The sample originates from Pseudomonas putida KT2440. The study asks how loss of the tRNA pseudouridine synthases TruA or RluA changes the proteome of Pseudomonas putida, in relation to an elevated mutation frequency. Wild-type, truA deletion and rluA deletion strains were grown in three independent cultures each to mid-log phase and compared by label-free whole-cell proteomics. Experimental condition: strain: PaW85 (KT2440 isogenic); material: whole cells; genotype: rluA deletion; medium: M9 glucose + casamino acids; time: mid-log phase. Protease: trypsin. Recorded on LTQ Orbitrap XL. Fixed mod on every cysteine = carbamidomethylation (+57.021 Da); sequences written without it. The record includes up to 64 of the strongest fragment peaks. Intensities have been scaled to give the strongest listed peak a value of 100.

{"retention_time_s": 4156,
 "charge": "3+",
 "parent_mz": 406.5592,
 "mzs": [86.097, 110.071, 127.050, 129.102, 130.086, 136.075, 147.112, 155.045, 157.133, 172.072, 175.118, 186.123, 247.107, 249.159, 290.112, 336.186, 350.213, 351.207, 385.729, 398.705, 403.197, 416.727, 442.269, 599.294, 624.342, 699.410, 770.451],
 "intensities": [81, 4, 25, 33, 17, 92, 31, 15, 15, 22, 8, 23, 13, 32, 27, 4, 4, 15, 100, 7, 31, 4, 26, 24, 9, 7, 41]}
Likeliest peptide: GNYIAIRPGEK (near certain, 99%)
Formula: C54H88N16O16
Theoretical neutral mass: 1216.6564 Da
Precursor error: -0.5 ppm
Cleavages seen: 5 of 10
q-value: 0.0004
Observed mass: 1216.656 Da
Assigned peaks: 86.097 imm(L/I), 129.102 y1-H2O, 130.086 y1-NH3, 136.075 imm(Y), 147.112 y1, 155.045 b2-NH3, 172.072 b2, 350.213 y6^2, 385.729 y7^2, 442.269 y8^2, 699.410 y6, 770.451 y7